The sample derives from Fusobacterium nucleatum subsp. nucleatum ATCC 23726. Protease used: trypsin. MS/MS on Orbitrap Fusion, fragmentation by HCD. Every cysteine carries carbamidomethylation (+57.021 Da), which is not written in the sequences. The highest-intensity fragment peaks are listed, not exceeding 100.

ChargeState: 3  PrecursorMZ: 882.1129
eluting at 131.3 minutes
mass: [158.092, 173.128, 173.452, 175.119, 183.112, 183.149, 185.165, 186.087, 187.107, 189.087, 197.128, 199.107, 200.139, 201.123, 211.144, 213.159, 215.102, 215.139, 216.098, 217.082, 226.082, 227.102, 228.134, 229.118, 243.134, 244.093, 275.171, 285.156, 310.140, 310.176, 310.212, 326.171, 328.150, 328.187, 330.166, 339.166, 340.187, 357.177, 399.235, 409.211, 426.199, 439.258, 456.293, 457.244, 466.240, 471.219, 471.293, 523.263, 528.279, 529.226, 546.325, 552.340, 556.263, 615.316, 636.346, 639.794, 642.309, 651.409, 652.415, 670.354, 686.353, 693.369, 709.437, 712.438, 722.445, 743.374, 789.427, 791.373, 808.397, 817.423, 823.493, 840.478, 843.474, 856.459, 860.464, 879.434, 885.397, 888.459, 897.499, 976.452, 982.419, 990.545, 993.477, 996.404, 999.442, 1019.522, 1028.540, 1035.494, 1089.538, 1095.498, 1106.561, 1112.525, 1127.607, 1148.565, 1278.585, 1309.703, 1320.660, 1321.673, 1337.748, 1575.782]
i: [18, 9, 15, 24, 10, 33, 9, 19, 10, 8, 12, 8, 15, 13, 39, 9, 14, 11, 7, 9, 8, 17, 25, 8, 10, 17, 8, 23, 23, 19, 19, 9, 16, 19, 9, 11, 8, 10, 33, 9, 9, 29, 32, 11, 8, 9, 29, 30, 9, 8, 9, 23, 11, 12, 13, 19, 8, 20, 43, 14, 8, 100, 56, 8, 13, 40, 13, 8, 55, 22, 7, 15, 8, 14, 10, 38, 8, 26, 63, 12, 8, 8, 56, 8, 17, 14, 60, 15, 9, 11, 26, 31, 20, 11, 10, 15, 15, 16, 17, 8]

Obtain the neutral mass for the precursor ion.
Evaluating 3 × (m/z − 1.00728) gives 2643.317 Da.

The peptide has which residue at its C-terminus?
Arginine, written R.

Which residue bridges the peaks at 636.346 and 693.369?
Delta = 57.023; match: glycine (G) (residue mass 57.021).

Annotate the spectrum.
a2 158.09, y1 175.12, b2 186.09, internal GIG 228.13, internal AN(+0.98)G 244.09, b3 285.16, internal LVD 328.19, internal ELN-H2O 339.17, internal ELN 357.18, y4 466.24, internal LNEN 471.22, y5 523.26, b5 529.23, y6 636.35, b6 642.31, y7 693.37, y8-NH3 791.37, y8 808.40, y9 879.43, b8 885.40, y10-NH3 976.45, b9-NH3 982.42, y10 993.48, b9 999.44, y11-NH3 1089.54, b10-NH3 1095.50, y11 1106.56, b10 1112.53, y13 1320.66, y13 M+1 1321.67

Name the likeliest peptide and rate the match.
#1 NAVDELNENILVDVLNAN(+0.98)GIGGYAR: 99%